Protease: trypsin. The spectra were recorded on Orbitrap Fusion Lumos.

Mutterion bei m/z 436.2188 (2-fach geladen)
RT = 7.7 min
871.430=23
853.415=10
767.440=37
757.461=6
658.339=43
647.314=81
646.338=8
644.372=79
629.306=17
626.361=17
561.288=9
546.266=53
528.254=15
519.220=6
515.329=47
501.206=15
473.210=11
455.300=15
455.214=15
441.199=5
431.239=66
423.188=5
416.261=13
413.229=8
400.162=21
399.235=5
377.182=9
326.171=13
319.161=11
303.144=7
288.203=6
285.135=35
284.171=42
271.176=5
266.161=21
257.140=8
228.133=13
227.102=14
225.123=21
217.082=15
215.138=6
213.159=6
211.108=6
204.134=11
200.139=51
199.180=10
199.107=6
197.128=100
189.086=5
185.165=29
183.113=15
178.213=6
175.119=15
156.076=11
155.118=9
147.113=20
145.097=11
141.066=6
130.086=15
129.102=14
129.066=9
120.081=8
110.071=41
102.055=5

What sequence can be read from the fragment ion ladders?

Taking the precursor at m/z 436.2188 with its charge of 2+, we get a neutral mass of 870.423 Da.

y ions in order from the C-terminus, measured from water plus a proton (19.018):
y1 147.113: +128.095 = K
y2 284.171: +137.058 = H
y3 431.239: +147.068 = F
y4 546.266: +115.027 = D
y5 647.314: +101.048 = T
Step from the last y ion to MH+: 224.12 = residues left unassigned

b series, N-terminal end first, starting from the mass of a proton (1.007):
b? 225.123: +224.116 = residues left unassigned
b? 326.171: +101.048 = T
b? 441.199: +115.028 = D
Gap between the last b ion and the whole peptide (MH+, less water): 412.22 = residues left unassigned

The steps fix [224.116 Da]TDFHK, where a mass stands for residues that they leave open.

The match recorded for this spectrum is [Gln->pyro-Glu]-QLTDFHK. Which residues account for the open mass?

224.116: [Gln->pyro-Glu]-QL, 224.116 by calculation
Total: 870.424 Da calculated, 870.423 Da from the precursor.

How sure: secure
Peak identities: 110.071 imm(H); 120.081 imm(F); 129.102 y1-H2O; 130.086 y1-NH3; 147.113 y1; 197.128 a2; 225.123 b2; 266.161 y2-H2O; 284.171 y2; 326.171 b3; 400.162 int. DFH; 413.229 y3-H2O; 423.188 b4-H2O; 431.239 y3; 441.199 b4; 501.206 int. TDFH; 528.254 y4-H2O; 546.266 y4; 629.306 y5-H2O; 647.314 y5; 871.430 precursor